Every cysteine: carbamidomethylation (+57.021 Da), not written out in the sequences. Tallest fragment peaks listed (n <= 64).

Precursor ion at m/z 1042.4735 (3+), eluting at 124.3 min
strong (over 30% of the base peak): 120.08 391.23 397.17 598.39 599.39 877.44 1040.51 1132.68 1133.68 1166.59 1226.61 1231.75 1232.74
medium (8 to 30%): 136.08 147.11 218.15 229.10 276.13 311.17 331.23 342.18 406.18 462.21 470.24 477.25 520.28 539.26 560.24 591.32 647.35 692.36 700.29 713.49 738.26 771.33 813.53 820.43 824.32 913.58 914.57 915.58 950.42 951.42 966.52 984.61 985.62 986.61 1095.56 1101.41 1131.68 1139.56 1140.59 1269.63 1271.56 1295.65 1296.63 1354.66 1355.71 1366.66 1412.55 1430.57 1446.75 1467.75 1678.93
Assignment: FMENDGFMEVETPMLQSVYGGATAEPFK
Reliability: near certain, 99%
Modified residues: none
Calculated mass: 3124.3868 Da
Precursor error: +3.8 ppm
Explained intensity: 37%
Bonds covered: 14 of 27
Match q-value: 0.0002
Protein: Lysine--tRNA ligase (lysS, Q1MBK9)
Neutral mass: 3124.399 Da
Order not shown by the fragments: F1-E9, V10-T12, P13-M14, G21-A22, P26-F27
Fragment ions: Imm-F (120.08), Imm-Y (136.08), y1 (147.11), internal-PML (342.18), y3 (391.23), internal-PMLQ (470.24), y4 (520.28), y5 (591.32), y6 (692.36), y8 (820.43), y9 (877.44), y10 (1040.51), b9 (1101.41), y11 (1139.56), y12 (1226.61), y13 (1354.66), b12-H2O (1412.55), b12 (1430.57), y14 (1467.75)

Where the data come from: Digestion enzyme: trypsin. Fragment spectra were generated by HCD and measured on Orbitrap Exploris 480.